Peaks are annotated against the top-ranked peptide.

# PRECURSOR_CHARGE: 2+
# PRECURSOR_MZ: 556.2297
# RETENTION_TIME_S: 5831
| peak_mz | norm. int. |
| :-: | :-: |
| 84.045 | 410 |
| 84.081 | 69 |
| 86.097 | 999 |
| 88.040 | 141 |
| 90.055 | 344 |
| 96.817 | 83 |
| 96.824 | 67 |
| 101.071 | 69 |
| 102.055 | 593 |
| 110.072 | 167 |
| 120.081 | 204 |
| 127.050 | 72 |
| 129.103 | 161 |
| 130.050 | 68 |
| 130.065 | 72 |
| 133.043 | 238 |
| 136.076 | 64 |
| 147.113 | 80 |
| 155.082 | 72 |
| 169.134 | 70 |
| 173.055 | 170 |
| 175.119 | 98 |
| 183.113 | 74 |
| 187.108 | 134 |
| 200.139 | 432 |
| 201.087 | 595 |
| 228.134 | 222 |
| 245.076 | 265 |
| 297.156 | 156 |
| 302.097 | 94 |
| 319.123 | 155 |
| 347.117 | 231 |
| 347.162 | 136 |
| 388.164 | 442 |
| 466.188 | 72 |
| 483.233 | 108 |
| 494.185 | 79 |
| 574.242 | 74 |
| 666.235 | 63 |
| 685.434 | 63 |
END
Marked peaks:
90.055 → y1 +A
228.134 → b2 +NI
388.164 → b3 +C(+57.02)
574.242 → b4 +W
201.087 → y2-18
200.139 → a2
173.055 → int GD
245.076 → int DE
302.097 → int GDE
319.123 → int C(+57.02)W-28
347.117 → int C(+57.02)W
494.185 → int C(+57.02)WF
84.045 → imm(E-18)
86.097 → imm(L/I)
88.040 → imm(D)
102.055 → imm(E)
120.081 → imm(F)
133.043 → imm(C(cam))
Candidate sequences: {"NIC(+57.02)WFGDEA": "98%"}
Monoisotopic mass: 1110.4440 Da
Backbone bonds with an ion: 4 of 8
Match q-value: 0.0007
Protein's organism: Escherichia coli
Neutral mass: 1110.445 Da
Residues the ladder does not order: N1-I2, F5-E8

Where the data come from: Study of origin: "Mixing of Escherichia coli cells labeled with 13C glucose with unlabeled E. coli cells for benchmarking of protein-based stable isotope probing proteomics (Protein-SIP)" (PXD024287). Sample: Escherichia coli. Benchmark for protein-based stable isotope probing (Protein-SIP) algorithms. Escherichia coli was grown to near-complete labeling on M9 glucose in which 1% or 10% of the glucose was single-carbon (13C2) or fully labeled (13C1-6) 13C glucose, in triplicate cultures. Labeled cells were then mixed with unlabeled cells at fixed ratios (50% to 99% unlabeled) to test quantification of partial labeling. Peptides were produced with trypsin as the protease. Instrument used: Q Exactive Plus. Fragmentation used: HCD.